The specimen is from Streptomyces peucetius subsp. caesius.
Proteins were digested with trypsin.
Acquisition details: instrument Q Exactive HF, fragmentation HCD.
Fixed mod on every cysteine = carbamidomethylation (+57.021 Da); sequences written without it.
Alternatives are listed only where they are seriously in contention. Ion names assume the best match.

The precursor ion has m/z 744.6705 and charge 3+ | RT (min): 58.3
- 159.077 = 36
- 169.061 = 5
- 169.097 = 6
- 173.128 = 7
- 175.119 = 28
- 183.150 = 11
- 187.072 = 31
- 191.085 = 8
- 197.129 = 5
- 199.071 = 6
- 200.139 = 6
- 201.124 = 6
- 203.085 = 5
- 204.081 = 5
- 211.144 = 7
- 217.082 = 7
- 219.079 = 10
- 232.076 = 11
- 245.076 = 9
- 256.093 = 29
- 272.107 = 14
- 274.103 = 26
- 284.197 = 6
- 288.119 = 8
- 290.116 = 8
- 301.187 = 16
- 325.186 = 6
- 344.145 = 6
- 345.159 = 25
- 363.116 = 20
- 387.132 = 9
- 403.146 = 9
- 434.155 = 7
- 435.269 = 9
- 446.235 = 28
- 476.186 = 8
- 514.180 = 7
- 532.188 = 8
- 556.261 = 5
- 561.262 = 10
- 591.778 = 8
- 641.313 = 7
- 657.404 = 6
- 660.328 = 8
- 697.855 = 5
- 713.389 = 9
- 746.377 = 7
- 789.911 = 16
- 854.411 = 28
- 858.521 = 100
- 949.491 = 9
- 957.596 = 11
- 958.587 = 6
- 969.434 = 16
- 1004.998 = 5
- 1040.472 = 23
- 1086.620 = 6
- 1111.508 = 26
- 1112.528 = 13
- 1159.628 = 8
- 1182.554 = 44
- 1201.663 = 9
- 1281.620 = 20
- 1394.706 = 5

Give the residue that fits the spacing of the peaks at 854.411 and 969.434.
Peak-to-peak difference 115.023; matches aspartate (D), residue mass 115.027.

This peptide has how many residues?
Its length is 22 residues.

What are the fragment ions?
y1 (175.119) | y4 (446.235) | y5 (561.262) | y6 (660.328) | y8 (854.411) | y9 (969.434) | y10 (1040.472) | y11 (1111.508) | y11++ (556.261) | y12 (1182.554) | y12++ (591.778) | y13 (1281.620) | y13++ (641.313) | y14 (1394.706) | y14++ (697.855) | b2 (187.072) | b3 (274.103) | b5 (476.186) | b2-H2O (169.061) | b3-H2O (256.093) | b4-H2O (387.132) | a2 (159.077) | int. SM-CO (191.085) | int. MA (203.085) | int. CA-CO (204.081) | int. SM (219.079) | int. CA (232.076) | int. ASM-H2O (272.107) | int. ALV (284.197) | int. ASM (290.116) | int. CAL (345.159) | int. AMC (363.116) | int. AMCA (434.155)

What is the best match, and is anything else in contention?
DASMAMCALVAAADGHVDAAER
Estimated probability: 99%
Apparently also in the isolation window: TGEDEVPNLVLFR/2 at m/z 744.89, with b3 (288.119) | b4 (403.146) | y3 (435.269) | b5 (532.188) | y7 (858.521) | y10 (1201.663)